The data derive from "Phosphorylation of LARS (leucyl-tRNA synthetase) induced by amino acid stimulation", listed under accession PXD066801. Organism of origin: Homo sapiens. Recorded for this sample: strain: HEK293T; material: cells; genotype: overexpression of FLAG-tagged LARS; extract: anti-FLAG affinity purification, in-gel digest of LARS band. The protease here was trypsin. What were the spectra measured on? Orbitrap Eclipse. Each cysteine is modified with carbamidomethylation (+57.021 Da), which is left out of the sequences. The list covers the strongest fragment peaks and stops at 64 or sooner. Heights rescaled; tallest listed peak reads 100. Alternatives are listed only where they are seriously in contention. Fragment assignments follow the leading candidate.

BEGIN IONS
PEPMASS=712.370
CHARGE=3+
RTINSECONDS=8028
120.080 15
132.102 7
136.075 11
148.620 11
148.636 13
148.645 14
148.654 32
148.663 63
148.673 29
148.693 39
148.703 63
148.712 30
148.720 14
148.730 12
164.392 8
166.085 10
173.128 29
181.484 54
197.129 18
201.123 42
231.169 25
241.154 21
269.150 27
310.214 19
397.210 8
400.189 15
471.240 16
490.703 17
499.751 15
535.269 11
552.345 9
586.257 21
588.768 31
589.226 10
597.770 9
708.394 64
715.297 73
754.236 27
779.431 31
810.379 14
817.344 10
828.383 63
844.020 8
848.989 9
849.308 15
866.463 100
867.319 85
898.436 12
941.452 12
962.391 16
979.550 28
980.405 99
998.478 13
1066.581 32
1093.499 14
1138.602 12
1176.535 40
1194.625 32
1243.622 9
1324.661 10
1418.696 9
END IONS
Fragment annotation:
136.075 → Imm-Y
241.154 → a2
269.150 → b2
397.210 → y3
400.189 → b3
586.257 → b5
708.394 → y6
715.297 → b6
779.431 → y7
810.379 → b7-H2O
828.383 → b7
866.463 → y8
979.550 → y9
998.478 → b9
1066.581 → y10
1194.625 → y12
Interpretation: [Delta:H(2)C(2)]-ELMGEEILGASLSAPLTSYK
Reliability: 85%
Mods: an acetaldehyde adduct on the N-terminus; Calculated monoisotopic mass: 2134.0868 Da; Matched intensity: 35%; Cleavages seen: 13 of 19; From protein: Leucine--tRNA ligase, cytoplasmic (LARS1, Q9P2J5); Protein positions: 351-370; Species: Homo sapiens; Order taken from the database: E1-L2, G4-E5, P15-T17, S18-K20